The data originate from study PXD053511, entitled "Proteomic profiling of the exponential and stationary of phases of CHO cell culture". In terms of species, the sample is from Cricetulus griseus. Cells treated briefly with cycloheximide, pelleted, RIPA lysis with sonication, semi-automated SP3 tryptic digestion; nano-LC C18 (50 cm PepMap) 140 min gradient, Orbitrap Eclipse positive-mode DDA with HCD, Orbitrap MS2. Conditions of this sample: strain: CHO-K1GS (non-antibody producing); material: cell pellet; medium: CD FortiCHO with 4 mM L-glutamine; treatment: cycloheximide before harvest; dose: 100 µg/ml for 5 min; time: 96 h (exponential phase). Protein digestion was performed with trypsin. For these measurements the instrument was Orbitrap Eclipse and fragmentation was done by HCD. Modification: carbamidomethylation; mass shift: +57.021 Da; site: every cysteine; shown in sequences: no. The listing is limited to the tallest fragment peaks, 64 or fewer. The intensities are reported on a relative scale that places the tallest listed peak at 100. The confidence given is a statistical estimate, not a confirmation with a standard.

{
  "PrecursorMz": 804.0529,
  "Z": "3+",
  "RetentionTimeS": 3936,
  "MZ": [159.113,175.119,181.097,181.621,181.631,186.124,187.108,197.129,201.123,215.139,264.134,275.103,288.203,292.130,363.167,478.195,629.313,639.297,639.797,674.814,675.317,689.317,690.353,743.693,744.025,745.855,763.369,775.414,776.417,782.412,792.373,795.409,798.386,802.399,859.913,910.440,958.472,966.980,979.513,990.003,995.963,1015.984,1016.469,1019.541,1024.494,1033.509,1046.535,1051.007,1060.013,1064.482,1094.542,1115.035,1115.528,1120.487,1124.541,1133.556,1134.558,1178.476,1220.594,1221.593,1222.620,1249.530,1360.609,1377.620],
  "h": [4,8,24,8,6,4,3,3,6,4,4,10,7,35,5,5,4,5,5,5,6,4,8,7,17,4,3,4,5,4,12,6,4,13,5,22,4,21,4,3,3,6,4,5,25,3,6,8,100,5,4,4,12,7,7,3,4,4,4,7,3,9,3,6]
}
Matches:
  YQADITDLLKEGEEDGRDQSK	very strong
Modified residues: none
Elemental formula: C100H160N28O41
Theoretical neutral mass: 2409.1296 Da
Matched intensity: 58%
Precursor neutral mass: 2409.137 Da
Interpreted peaks:
- int IT-H2O, 197.13
- int IT, 215.14
- a_2, 264.13
- b_2-NH3, 275.10
- b_2, 292.13
- b_3, 363.17
- b_4, 478.20
- y_12^2, 689.32
- y_6, 690.35
- y_13^2, 745.86
- y_14^2, 802.40
- y_15^2, 859.91
- y_16^2, 910.44
- y_17^2, 966.98
- b_18-NH3^2, 1016.47
- y_18^2, 1024.49
- y_19-H2O^2, 1051.01
- y_19^2, 1060.01
- y_20-H2O^2, 1115.04
- y_20-NH3^2, 1115.53
- y_10, 1120.49
- y_11, 1249.53
- y_12-NH3, 1360.61
- y_12, 1377.62